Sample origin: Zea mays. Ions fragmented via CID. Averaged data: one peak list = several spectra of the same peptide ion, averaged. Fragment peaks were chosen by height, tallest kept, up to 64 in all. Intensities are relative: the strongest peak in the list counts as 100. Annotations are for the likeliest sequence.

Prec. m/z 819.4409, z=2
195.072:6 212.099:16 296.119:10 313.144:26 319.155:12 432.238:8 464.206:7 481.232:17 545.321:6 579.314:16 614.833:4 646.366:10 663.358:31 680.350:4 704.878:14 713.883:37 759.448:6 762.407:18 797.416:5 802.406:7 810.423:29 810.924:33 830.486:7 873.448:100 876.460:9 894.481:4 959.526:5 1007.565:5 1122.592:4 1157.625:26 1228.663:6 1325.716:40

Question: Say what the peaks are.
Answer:
319.155 → y3
432.238 → y4
545.321 → y5
646.366 → y6
759.448 → y7
830.486 → y8
959.526 → y9
1157.625 → y11
579.314 → y11²⁺
1228.663 → y12
614.833 → y12²⁺
1325.716 → y13
663.358 → y13²⁺
713.883 → y14²⁺
762.407 → y15²⁺
212.099 → b2
313.144 → b3
481.232 → b5
704.878 → y14-H2O²⁺
195.072 → b2-NH3
296.119 → b3-NH3
464.206 → b5-NH3
810.423 → p-H2O²⁺
810.924 → p-NH3²⁺

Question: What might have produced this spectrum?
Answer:
1. NPTPAPTEALTLLN[+0.9840]GK, probability 0.99

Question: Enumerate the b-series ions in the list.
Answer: b2, b3 and b5.